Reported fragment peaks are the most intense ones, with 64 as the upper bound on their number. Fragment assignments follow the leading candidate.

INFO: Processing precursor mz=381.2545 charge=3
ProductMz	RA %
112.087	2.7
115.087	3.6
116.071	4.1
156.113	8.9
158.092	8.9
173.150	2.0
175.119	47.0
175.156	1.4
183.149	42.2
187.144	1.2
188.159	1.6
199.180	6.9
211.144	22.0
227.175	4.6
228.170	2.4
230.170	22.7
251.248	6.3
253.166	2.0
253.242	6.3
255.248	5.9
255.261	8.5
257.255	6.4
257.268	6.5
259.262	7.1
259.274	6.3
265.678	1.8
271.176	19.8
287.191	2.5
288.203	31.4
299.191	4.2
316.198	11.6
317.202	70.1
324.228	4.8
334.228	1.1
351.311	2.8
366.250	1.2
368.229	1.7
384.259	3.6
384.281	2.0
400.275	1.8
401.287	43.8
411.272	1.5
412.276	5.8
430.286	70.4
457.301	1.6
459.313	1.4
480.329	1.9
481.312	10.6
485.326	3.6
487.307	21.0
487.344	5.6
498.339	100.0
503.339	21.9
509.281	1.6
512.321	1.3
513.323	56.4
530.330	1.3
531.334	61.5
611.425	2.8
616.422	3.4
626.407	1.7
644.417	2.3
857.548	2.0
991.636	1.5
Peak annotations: 498.339 is y4 | 430.286 is b2 | 317.202 is b1 | 531.334 is b3 | 513.323 is b3-H2O | 175.119 is y1 | 401.287 is y3 | 183.149 is int LP-CO | 288.203 is y2 | 230.170 is whole tag | 211.144 is int LP | 503.339 is a3 | 271.176 is y2-NH3 | 481.312 is y4-NH3 | 158.092 is y1-NH3 | 199.180 is int IL-CO | 412.276 is b2-H2O | 324.228 is int LPI | 227.175 is int IL | 384.259 is y3-NH3 | 616.422 is a4 | 611.425 is y5 | 112.087 is R-NH3 immonium | 644.417 is b4 | 480.329 is y4-H2O | 626.407 is b4-H2O
Top hit: [TMT6plex]-SLTLPILR
Confidence in the match: 99%
Could also be: none
Modifications: a TMT 6/10/11-plex tag on the N-terminus
Precursor mass error: -1.5 ppm
Bond coverage: 7 of 7
Neutral mass: 1140.742 Da
Residues whose order the peaks leave open: none

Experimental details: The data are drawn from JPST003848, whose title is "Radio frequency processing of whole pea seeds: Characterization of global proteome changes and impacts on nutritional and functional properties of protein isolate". The sample analysed here came from Lathyrus oleraceus subsp. oleraceus. Cleaved with trypsin. These spectra were measured on Q Exactive.